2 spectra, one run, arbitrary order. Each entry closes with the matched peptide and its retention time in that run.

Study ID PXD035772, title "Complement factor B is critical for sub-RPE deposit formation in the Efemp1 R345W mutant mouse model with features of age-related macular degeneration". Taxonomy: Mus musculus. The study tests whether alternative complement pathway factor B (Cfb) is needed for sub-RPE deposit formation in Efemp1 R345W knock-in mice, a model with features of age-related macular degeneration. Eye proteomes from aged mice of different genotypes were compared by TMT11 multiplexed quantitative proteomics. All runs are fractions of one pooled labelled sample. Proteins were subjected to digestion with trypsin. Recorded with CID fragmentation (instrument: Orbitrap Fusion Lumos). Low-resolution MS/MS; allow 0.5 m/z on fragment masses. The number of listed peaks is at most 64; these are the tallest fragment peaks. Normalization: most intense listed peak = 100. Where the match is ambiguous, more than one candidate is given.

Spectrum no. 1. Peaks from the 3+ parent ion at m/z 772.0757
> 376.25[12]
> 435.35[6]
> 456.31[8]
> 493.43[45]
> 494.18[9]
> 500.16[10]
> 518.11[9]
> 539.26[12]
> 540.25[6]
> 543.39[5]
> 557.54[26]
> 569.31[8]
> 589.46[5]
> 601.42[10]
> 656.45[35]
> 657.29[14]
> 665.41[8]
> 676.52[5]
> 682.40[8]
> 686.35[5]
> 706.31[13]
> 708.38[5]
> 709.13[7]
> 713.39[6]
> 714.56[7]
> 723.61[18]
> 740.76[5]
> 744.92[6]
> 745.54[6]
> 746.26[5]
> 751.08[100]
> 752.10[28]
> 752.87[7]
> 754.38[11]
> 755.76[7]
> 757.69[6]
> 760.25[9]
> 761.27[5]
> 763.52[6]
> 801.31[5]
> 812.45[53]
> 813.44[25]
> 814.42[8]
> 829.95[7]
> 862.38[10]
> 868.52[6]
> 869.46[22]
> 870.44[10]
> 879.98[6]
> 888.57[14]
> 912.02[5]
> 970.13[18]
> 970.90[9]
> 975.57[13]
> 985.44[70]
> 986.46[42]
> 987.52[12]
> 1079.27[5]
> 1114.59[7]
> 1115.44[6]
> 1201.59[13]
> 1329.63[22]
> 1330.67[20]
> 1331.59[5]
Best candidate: (tmt)-AVNAAGVGPFSEPSDFYK(tmt), probability 99%
Assigned peaks:
- 376.25: y1
- 493.43: y6^2+
- 539.26: y2
- 557.54: b10^2+
- 656.45: b5 or b12-H2O^2+
- 665.41: b12^2+
- 686.35: y3
- 713.39: b6
- 723.61: y10^2+
- 812.45: b7
- 813.44: b7 13C
- 829.95: y13^2+
- 869.46: b8
- 888.57: b16^2+ or y5
- 970.13: b17^2+
- 985.44: y6
- 986.46: y6 13C
- 1114.59: y7
- 1201.59: y8
- 1329.63: b12
- 1330.67: b12 13C
tR = 174.9 min

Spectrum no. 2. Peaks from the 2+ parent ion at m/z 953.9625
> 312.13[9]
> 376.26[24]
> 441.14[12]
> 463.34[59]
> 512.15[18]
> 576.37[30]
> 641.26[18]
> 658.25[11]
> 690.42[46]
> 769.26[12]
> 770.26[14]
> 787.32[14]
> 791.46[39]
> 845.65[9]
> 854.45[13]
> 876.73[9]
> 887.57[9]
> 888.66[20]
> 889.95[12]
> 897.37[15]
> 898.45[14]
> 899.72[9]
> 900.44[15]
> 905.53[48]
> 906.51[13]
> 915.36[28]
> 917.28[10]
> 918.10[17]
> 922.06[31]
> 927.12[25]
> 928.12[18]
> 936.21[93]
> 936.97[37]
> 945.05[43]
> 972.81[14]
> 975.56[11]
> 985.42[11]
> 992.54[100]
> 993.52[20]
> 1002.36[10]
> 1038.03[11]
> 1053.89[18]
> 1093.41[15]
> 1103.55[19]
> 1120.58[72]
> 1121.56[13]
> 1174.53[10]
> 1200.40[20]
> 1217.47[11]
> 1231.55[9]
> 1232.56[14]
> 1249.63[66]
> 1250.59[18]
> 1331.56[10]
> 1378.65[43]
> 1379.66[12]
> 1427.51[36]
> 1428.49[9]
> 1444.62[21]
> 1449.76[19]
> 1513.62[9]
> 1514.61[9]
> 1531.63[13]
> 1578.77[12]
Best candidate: QAEEAEEQSNTNLSK(tmt), probability 99%
Assigned peaks:
- 312.13: b3-NH3
- 376.26: y1
- 441.14: b4-NH3
- 463.34: y2
- 512.15: b5-NH3
- 576.37: y3
- 641.26: b6-NH3
- 658.25: b6
- 690.42: y4
- 769.26: b7-H2O
- 770.26: b7-NH3
- 787.32: b7
- 791.46: y5
- 854.45: y13^2+
- 887.57: y6-H2O
- 889.95: y14^2+
- 897.37: b8-H2O
- 905.53: y6
- 906.51: y6 13C
- 915.36: b8
- 945.05: prec-H2O^2+
- 975.56: y7-NH3
- 985.42: b9-NH3
- 992.54: y7
- 993.52: y7 13C
- 1002.36: b9
- 1103.55: y8-NH3
- 1120.58: y8
- 1121.56: y8 13C
- 1200.40: b11-NH3
- 1217.47: b11
- 1249.63: y9
- 1250.59: y9 13C
- 1331.56: b12
- 1378.65: y10
- 1379.66: y10 13C
- 1444.62: b13
- 1449.76: y11
- 1513.62: b14-H2O
- 1514.61: b14-NH3
- 1531.63: b14
- 1578.77: y12
tR = 30.3 min